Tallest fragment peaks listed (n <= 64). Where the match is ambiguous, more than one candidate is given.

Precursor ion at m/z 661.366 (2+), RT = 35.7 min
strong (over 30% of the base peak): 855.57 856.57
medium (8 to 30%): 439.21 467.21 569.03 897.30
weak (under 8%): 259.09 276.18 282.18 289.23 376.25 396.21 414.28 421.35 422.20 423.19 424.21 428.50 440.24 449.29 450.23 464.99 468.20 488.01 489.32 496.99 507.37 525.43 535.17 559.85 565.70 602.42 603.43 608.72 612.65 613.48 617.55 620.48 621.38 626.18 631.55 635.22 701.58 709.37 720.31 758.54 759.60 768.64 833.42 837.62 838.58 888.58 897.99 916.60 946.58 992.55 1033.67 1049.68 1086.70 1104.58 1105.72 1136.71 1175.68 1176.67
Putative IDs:
1) ANSGHPGVILSAAK | 99%
Explained intensity: 72%
Backbone bonds with an ion: 11 of 13
From protein: transketolase (tktA, Q600M4)
Location: 25-38
Taxon: Mesomycoplasma hyopneumoniae
Precursor neutral mass: 1320.717 Da
Order not fixed by the main ion series: A1-N2, G7-V8
Assigned peaks:
y_3+ 289.23
y_4+ 376.25
y_5+ 489.32
y_6+ 602.42
y_8+ 758.54
y_9+ 855.57
y_9++ 428.50
y_10+ 992.55
y_10++ 496.99
y_11++ 525.43
y_12++ 569.03
b_5+ 467.21
b_8+ 720.31
b_9+ 833.42
b_10+ 946.58
b_12+ 1104.58
b_13+ 1175.68
y_9-H2O+ 837.62
b_5-H2O+ 449.29
a_5+ 439.21
b_5+ M+1 468.20
y_8+ M+1 759.60
y_9+ M+1 856.57
b_12+ M+1 1105.72
b_13+ M+1 1176.67

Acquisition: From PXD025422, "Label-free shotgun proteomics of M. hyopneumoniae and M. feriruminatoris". The study's record names Mesomycoplasma hyopneumoniae 232 and Mycoplasma feriruminatoris. Protein digestion was performed with trypsin. The spectra come from LTQ Orbitrap Velos, and fragmentation was by CID. Fragments were measured at unit resolution, so match them within 0.5 m/z.